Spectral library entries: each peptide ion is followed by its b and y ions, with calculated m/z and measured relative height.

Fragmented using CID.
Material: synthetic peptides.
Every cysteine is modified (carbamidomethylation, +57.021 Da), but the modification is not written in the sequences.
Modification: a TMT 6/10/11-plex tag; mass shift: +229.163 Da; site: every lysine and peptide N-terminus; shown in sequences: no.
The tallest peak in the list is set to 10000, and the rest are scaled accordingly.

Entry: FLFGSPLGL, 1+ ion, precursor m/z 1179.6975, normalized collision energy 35
-----
Mz 377.239 Int 1200 <b(1)>
Mz 399.260 Int 300 <y(4)>
Mz 490.323 Int 2400 <b(2)>
Mz 637.391 Int 3201 <b(3)>
Mz 690.382 Int 200 <y(7)>
Mz 694.413 Int 3301 <b(4)>
Mz 781.445 Int 10000 <b(5)>
Mz 803.466 Int 600 <y(8)>
Mz 878.497 Int 200 <b(6)>
Mz 991.581 Int 4299 <b(7)>
Mz 1048.603 Int 3999 <b(8)>
-----

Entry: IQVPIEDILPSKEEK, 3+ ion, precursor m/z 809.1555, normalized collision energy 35
-----
Mz 343.254 Int 1300 <b(1)>
Mz 376.276 Int 1000 <y(1)>
Mz 471.313 Int 3701 <b(2)>
Mz 496.313 Int 300 <y(4)^2>
Mz 505.318 Int 900 <y(2)>
Mz 539.829 Int 300 <y(5)^2>
Mz 570.381 Int 5400 <b(3)>
Mz 588.355 Int 6602 <y(6)^2>
Mz 634.361 Int 600 <y(3)>
Mz 644.897 Int 2000 <y(7)^2>
Mz 667.434 Int 200 <b(4)>
Mz 701.440 Int 5298 <y(8)^2>
Mz 758.953 Int 1899 <y(9)^2>
Mz 780.518 Int 900 <b(5)>
Mz 823.474 Int 400 <y(10)^2>
Mz 880.016 Int 200 <y(11)^2>
Mz 896.553 Int 700 <b(12)^2>
Mz 909.561 Int 800 <b(6)>
Mz 928.543 Int 10000 <y(12)^2>
Mz 961.074 Int 1200 <b(13)^2>
Mz 978.077 Int 1899 <y(13)^2>
Mz 991.619 Int 300 <y(4)>
Mz 1024.588 Int 4500 <b(7)>
Mz 1025.595 Int 3701 <b(14)^2>
Mz 1042.106 Int 1700 <y(14)^2>
Mz 1078.651 Int 500 <y(5)>
Mz 1137.672 Int 1500 <b(8)>
Mz 1175.704 Int 5698 <y(6)>
Mz 1250.756 Int 2200 <b(9)>
Mz 1288.788 Int 700 <y(7)>
Mz 1401.872 Int 200 <y(8)>
Mz 1516.899 Int 100 <y(9)>
Mz 1856.078 Int 300 <y(12)>
-----

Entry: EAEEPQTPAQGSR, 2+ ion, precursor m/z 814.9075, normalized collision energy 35
-----
Mz 319.172 Int 200 <y(3)>
Mz 359.213 Int 1700 <b(1)>
Mz 430.250 Int 1300 <b(2)>
Mz 447.231 Int 200 <y(4)>
Mz 518.268 Int 100 <y(5)>
Mz 559.292 Int 4099 <b(3)>
Mz 615.321 Int 2500 <y(6)>
Mz 688.335 Int 8301 <b(4)>
Mz 716.369 Int 800 <y(7)>
Mz 785.388 Int 400 <b(5)>
Mz 844.427 Int 200 <y(8)>
Mz 913.446 Int 1300 <b(6)>
Mz 941.480 Int 10000 <y(9)>
Mz 1014.494 Int 2100 <b(7)>
Mz 1070.522 Int 2500 <y(10)>
Mz 1182.584 Int 500 <b(9)>
Mz 1199.565 Int 1100 <y(11)>
Mz 1270.602 Int 2100 <y(12)>
Mz 1310.643 Int 400 <b(10)>
Mz 1454.696 Int 400 <b(12)>
-----

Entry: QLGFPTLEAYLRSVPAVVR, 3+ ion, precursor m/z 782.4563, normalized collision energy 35
-----
Mz 358.229 Int 2500 <b(1)>
Mz 442.277 Int 300 <y(8)^2>
Mz 444.293 Int 500 <y(4)>
Mz 471.313 Int 1600 <b(2)>
Mz 498.819 Int 300 <y(9)^2>
Mz 528.334 Int 1700 <b(3)>
Mz 541.346 Int 2900 <y(5)>
Mz 580.351 Int 200 <y(10)^2>
Mz 615.870 Int 10000 <y(11)^2>
Mz 640.414 Int 1100 <y(6)>
Mz 675.403 Int 5400 <b(4)>
Mz 680.391 Int 500 <y(12)^2>
Mz 727.446 Int 2700 <y(7)>
Mz 736.933 Int 700 <y(13)^2>
Mz 772.456 Int 1100 <b(5)>
Mz 809.961 Int 1500 <b(12)^2>
Mz 835.983 Int 4700 <y(15)^2>
Mz 853.477 Int 1400 <b(13)^2>
Mz 873.503 Int 1100 <b(6)>
Mz 883.547 Int 200 <y(8)>
Mz 903.012 Int 3899 <b(14)^2>
Mz 909.517 Int 1801 <y(16)^2>
Mz 938.028 Int 7598 <y(17)^2>
Mz 951.538 Int 700 <b(15)^2>
Mz 987.057 Int 6099 <b(16)^2>
Mz 994.570 Int 9399 <y(18)^2>
Mz 996.631 Int 400 <y(9)>
Mz 1036.591 Int 6699 <b(17)^2>
Mz 1086.125 Int 6201 <b(18)^2>
Mz 1115.630 Int 2400 <b(8)>
Mz 1186.667 Int 1000 <b(9)>
Mz 1230.732 Int 200 <y(11)>
Mz 1349.730 Int 400 <b(10)>
Mz 1462.814 Int 200 <b(11)>
-----